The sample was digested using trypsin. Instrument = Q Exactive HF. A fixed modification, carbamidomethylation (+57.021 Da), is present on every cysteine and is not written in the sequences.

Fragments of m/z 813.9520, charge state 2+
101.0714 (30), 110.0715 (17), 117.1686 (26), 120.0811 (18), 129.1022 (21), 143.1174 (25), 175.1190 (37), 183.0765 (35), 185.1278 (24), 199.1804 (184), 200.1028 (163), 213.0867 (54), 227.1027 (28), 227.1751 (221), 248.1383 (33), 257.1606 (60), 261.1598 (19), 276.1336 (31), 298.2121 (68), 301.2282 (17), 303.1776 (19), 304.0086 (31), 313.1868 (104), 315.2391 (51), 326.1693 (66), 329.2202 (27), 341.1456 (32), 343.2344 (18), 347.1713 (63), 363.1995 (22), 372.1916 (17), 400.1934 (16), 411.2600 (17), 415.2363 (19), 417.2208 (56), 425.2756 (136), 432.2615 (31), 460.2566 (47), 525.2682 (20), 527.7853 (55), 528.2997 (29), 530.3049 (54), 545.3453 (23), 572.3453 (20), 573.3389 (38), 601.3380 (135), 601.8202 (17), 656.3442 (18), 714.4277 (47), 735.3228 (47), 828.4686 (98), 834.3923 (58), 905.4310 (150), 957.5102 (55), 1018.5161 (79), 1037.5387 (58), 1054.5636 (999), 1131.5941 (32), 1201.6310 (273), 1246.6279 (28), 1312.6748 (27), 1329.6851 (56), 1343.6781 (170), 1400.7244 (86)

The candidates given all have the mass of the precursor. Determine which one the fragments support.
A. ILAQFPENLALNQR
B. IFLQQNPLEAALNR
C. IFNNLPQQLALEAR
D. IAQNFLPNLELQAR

A, namely ILAQFPENLALNQR.

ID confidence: firm, 99%
Fragment assignments:
m/z 101.0714: Imm-Q
m/z 120.0811: Imm-F
m/z 175.1190: y1
m/z 185.1278: LA internal
m/z 199.1804: a2
m/z 200.1028: AQ internal
m/z 227.1027: PE internal
m/z 227.1751: b2
m/z 248.1383: QF-CO internal
m/z 276.1336: QF internal
m/z 298.2121: b3
m/z 303.1776: y2
m/z 313.1868: LAQ internal
m/z 341.1456: PEN internal
m/z 347.1713: AQF internal
m/z 400.1934: y3-NH3
m/z 417.2208: y3
m/z 460.2566: LAQF internal
m/z 525.2682: PENLA internal
m/z 527.7853: y9^2+
m/z 530.3049: y4
m/z 545.3453: a5
m/z 573.3389: b5
m/z 601.3380: y5
m/z 656.3442: y11-H2O^2+
m/z 714.4277: y6
m/z 828.4686: y7
m/z 957.5102: y8
m/z 1037.5387: y9-NH3
m/z 1054.5636: y9
m/z 1201.6310: y10
m/z 1312.6748: y11-NH3
m/z 1329.6851: y11
m/z 1400.7244: y12
Looks chimeric with: GGGIPDLIAVEQDTSR (2+, m/z 814.42): y3 363.1995, y6 735.3228, y7 834.3923, y8 905.4310, y9 1018.5161, y10 1131.5941, y11 1246.6279, y12 1343.6781